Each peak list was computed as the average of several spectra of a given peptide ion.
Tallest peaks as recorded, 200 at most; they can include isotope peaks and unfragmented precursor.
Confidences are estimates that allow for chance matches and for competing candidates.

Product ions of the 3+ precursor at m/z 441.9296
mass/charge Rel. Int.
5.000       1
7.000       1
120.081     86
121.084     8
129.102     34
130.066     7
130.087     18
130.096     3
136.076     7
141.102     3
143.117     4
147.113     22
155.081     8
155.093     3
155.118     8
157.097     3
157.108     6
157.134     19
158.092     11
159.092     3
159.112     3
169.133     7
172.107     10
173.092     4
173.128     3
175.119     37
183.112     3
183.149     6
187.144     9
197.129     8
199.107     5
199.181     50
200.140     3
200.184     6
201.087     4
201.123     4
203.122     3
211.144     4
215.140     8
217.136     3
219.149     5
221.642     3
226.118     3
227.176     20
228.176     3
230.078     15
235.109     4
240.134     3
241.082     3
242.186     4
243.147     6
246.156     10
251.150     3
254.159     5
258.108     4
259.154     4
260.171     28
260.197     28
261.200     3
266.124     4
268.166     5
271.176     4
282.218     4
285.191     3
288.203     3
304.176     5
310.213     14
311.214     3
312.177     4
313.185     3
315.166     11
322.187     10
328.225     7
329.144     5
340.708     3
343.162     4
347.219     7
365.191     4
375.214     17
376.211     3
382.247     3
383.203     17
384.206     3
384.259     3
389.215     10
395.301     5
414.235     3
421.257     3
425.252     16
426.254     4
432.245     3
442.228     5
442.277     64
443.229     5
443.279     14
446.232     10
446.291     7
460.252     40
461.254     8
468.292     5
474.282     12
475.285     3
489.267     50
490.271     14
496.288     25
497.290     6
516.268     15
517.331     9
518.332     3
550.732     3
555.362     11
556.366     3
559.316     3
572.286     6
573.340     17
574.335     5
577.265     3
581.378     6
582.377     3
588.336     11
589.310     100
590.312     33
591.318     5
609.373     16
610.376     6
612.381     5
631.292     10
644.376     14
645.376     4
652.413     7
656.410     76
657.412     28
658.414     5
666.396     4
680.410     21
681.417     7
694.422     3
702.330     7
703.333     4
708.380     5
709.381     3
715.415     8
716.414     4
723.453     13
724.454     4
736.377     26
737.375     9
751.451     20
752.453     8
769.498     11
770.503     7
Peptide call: RPEIIAAIAE(me)AR
Certainty: 98%
Chemical formula: C58H102N18O17; Theoretical neutral mass: 1322.7670 Da; Bond coverage: 10 of 11; Protein's organism: Escherichia coli
Annotated peaks: y4 = 460.25, y1 = 175.12, b4 = 496.29, b6 = 680.41, b7 = 751.45, b3 = 383.20, y5 = 573.34, b5 = 609.37, y6 = 644.38, a7 = 723.45, y1-NH3 = 158.09, y2 = 246.16, y3 = 389.22, y7 = 715.42, b7 13C = 752.45, y4 13C = 461.25, a6 = 652.41, b6 13C = 681.42, a5 = 581.38, y1-H2O = 157.11, b5 13C = 610.38, b4 13C = 497.29, b9 2+ = 468.29, y5 13C = 574.34, b2 = 254.16, y6 13C = 645.38, a7 13C = 724.45, y7 13C = 716.41, b3-H2O = 365.19, b3 13C = 384.21, a5 13C = 582.38, b4-NH3 2+ = 240.13, b6 2+ = 340.71

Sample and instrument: Derived from Escherichia coli. Fragmentation = HCD.